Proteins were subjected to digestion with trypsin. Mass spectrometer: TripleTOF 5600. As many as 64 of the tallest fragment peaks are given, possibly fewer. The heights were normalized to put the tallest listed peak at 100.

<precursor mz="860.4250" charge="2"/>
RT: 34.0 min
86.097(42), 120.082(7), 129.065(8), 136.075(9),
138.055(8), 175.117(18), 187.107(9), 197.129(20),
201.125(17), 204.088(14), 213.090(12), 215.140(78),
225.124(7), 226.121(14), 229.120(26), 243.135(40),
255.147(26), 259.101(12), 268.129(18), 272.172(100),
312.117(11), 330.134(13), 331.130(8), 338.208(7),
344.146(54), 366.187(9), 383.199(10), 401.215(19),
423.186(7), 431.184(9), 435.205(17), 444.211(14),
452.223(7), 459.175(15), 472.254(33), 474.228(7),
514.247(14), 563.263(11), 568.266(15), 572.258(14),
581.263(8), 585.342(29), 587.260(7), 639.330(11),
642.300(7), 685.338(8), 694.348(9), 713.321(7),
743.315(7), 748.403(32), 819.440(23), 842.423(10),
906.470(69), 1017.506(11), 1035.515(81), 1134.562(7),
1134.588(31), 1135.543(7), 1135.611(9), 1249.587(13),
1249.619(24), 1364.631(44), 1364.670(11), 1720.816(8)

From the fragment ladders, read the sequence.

The precursor is at m/z 860.4250, its charge is 2+, and its neutral mass is 1718.835 Da.

y ladder (C-terminus first), start = water + proton (19.018):
y1 175.117: +156.099 = R
y2 272.172: +97.055 = P
y3 401.215: +129.043 = E
y4 472.254: +71.039 = A
y5 585.342: +113.088 = L/I
y6 748.403: +163.061 = Y
y7 819.440: +71.037 = A
y8 906.470: +87.030 = S
y9 1035.515: +129.045 = E
y10 1134.588: +99.073 = V
y11 1249.619: +115.031 = D
y12 1364.631: +115.012 = D
Intact peptide (MH+) less the final y ion: 355.21 = a stretch that the mass alone does not identify

b series, N-terminal end first, starting from the mass of a proton (1.007):
b2 243.135: +242.128 = a gap consistent with E + L/I, or K + N
b? 685.338: +442.203 = a stretch that the mass alone does not identify

The complement of y 1364.631 lies 113.08 from b 243.135: L/I

What the steps support is (242.128 Da)LDDVESAYLAEPR; they leave the rest open. L is written for L/I.

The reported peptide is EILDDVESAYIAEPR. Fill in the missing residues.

Gap 242.128 -> EI (242.127)
The whole peptide comes to 1718.836 Da, against 1718.835 measured.

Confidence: 99%
Annotated peaks: 86.097 [Imm-L/I], 136.075 [Imm-Y], 175.117 [y(1)], 201.125 [LD-CO internal], 215.140 [a(2)], 225.124 [b(2)-H2O], 229.120 [LD internal], 243.135 [b(2)], 255.147 [y(2)-NH3], 272.172 [y(2)], 330.134 [DDV internal], 338.208 [b(3)-H2O], 344.146 [LDD internal], 383.199 [y(3)-H2O], 401.215 [y(3)], 431.184 [DVES internal], 459.175 [DDVE internal], 472.254 [y(4)], 568.266 [b(5)-H2O], 585.342 [y(5)], 685.338 [b(6)], 748.403 [y(6)], 819.440 [y(7)], 906.470 [y(8)], 1017.506 [y(9)-H2O], 1035.515 [y(9)], 1134.588 [y(10)], 1135.543 [b(10)], 1249.619 [y(11)], 1364.631 [y(12)]